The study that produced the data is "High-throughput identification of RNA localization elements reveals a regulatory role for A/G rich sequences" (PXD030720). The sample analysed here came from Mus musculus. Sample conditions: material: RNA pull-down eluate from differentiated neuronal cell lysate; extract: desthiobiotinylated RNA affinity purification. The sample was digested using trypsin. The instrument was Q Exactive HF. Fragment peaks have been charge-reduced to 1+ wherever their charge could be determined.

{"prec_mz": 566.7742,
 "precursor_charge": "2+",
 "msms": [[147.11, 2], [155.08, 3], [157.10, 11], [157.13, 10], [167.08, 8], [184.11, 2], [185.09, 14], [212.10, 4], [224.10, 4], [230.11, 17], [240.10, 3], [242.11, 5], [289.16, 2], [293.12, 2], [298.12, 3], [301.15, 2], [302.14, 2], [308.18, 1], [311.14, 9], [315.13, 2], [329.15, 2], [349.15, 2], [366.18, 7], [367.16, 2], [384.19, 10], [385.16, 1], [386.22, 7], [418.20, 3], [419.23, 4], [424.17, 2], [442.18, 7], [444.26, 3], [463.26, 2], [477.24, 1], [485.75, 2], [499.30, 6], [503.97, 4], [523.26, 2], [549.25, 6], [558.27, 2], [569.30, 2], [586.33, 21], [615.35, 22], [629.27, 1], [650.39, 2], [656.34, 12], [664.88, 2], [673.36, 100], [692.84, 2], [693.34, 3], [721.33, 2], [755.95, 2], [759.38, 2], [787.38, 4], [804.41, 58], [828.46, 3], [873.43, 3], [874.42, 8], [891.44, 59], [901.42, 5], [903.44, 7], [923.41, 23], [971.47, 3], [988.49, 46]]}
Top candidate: SGPSMSSLRPN (confident, 99%)
Chemical formula: C45H77N15O17S
Theoretical neutral mass: 1131.5343 Da
Error: -0.4 ppm
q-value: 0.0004
Measured neutral mass: 1131.534 Da
Specificity: one end was not made by the enzyme
Residues whose order the peaks leave open: P10-N11
Assignments:
155.08: int GP
157.10: int PS-28
167.08: int PS-18
185.09: int PS
212.10: y2-18
224.10: b3-18
230.11: y2
242.11: b3
301.15: a4
311.14: b4-18
329.15: b4
386.22: y3
442.18: b5-18
444.26: int SSLR
485.75: y9-18(2+)
499.30: y4
523.26: y10(2+)
569.30: y5-17
586.33: y5
656.34: y6-17
673.36: y6
787.38: y7-17
804.41: y7
873.43: y8-18
874.42: y8-17
891.44: y8
903.44: b9
971.47: y9-17
988.49: y9